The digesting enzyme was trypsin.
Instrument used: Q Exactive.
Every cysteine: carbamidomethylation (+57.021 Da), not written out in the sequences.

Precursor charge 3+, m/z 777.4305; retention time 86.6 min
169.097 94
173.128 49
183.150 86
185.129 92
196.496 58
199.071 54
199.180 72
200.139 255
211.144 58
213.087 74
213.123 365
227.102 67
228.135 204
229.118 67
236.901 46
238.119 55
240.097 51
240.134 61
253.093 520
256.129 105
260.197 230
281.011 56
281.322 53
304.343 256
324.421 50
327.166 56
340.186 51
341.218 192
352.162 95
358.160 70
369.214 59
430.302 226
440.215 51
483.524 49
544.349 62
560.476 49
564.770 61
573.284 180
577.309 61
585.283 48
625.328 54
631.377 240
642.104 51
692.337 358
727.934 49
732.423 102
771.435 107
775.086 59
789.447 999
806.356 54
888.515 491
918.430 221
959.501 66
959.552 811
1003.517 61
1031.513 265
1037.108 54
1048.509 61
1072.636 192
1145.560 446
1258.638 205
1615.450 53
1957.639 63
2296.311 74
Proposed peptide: PSAIAHDPELNLLAVGTSNGLLK
Est. probability: 0.99
Modifications: none; Calculated mass: 2329.2642 Da; Error: +2.4 ppm; Explained intensity: 70%; Residues whose order the peaks leave open: P1-A3, A5-H6, P8-E9, G20-L21, L22-K23
Identified fragments:
ion	m/z
int. AI	185.129
int. DP	213.087
int. PE	227.102
a3	228.135
b3-H2O	238.119
int. HD	253.093
b3	256.129
y2	260.197
int. PEL	340.186
a4	341.218
b4	369.214
y4	430.302
y5	544.349
b11-NH3^2	564.770
b11^2	573.284
b6	577.309
y6	631.377
b7	692.337
y7	732.423
y8	789.447
y9	888.515
b9	918.430
y10	959.552
a10	1003.517
b10	1031.513
y11	1072.636
b11	1145.560
b12	1258.638